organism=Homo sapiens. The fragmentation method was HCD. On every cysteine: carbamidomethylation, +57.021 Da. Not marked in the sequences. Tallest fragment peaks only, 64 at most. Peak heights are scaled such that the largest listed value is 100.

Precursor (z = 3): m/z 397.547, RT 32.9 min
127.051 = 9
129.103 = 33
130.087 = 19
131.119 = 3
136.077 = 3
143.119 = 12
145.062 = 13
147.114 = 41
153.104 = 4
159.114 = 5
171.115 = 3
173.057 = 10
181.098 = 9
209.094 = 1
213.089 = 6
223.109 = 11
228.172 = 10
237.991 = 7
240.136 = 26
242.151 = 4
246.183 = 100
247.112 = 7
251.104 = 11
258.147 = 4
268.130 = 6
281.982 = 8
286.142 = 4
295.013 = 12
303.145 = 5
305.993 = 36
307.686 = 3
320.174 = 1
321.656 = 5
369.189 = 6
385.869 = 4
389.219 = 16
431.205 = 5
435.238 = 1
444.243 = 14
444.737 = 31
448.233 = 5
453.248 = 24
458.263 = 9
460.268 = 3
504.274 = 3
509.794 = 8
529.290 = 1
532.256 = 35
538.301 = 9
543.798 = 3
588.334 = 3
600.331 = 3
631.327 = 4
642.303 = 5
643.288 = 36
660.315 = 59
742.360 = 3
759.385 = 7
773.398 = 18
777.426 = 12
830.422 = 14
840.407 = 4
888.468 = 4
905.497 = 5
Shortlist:
1) DGLQYRPDVK (prob. 99%)
Mods: none; Elemental formula: C52H83N15O17; Calculated mass: 1189.6091 Da; Explained intensity: 59%; Cleavages seen: 9 of 9; Precursor neutral mass: 1189.619 Da
Ion assignments:
- 129.10: y1-H2O
- 130.09: y1-NH3
- 136.08: Y immonium
- 143.12: internal GL-CO
- 145.06: a2
- 147.11: y1
- 171.12: internal GL
- 173.06: b2
- 213.09: internal PD
- 228.17: y2-H2O
- 242.15: internal LQ
- 246.18: y2
- 258.15: a3
- 268.13: b3-H2O
- 286.14: b3
- 307.69: y5 2+
- 320.17: internal YR
- 369.19: internal RPD
- 389.22: y6 2+
- 444.24: y7-H2O 2+
- 444.74: y7-NH3 2+
- 448.23: internal QYR
- 453.25: y7 2+
- 458.26: y4
- 509.79: y8 2+
- 532.26: internal YRPD
- 538.30: y9 2+
- 777.43: y6
- 830.42: b7
- 888.47: y7-NH3
- 905.50: y7